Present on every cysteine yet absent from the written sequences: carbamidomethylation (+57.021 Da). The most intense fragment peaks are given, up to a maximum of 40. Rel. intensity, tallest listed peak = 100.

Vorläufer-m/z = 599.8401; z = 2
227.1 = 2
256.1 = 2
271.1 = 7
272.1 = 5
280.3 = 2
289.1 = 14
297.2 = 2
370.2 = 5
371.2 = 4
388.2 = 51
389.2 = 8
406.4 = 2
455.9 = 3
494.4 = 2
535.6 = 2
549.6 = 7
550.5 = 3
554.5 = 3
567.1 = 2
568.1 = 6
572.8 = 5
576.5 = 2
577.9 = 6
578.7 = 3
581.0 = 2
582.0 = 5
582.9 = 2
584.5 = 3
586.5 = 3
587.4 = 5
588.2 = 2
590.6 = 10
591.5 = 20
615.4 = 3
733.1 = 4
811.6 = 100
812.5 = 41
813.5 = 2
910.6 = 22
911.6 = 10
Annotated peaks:
- 615.4: y5
- 811.6: y7 +PV
- 910.6: y8 +V
- 455.9: y8²⁺
- 289.1: b2 +CK
- 388.2: b3 +V
- 271.1: b2-H2O
- 370.2: b3-H2O
- 590.6: precursor-H2O²⁺
- 389.2: b3 isotope
- 812.5: y7 isotope
- 911.6: y8 isotope
Suggested sequence: CKVPVQQALR - high
Molecular formula: C51H91N17O14S
Mass error: +0.4 ppm
Explained intensity: 72%
Bond coverage: 3 of 9

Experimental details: In terms of species, the sample is from Chlamydomonas reinhardtii. Conditions of this sample: run type: fraction series; strain: UTEX 2337 (cell wall-less); material: whole cells; extract: nuclear extract (CelLytic PN kit); method: size exclusion fractionation (BioSep-SEC-s4000), Orbitrap Fusion; fraction: 27. Protein cleavage by trypsin. Low-resolution MS/MS; allow 0.5 m/z on fragment masses.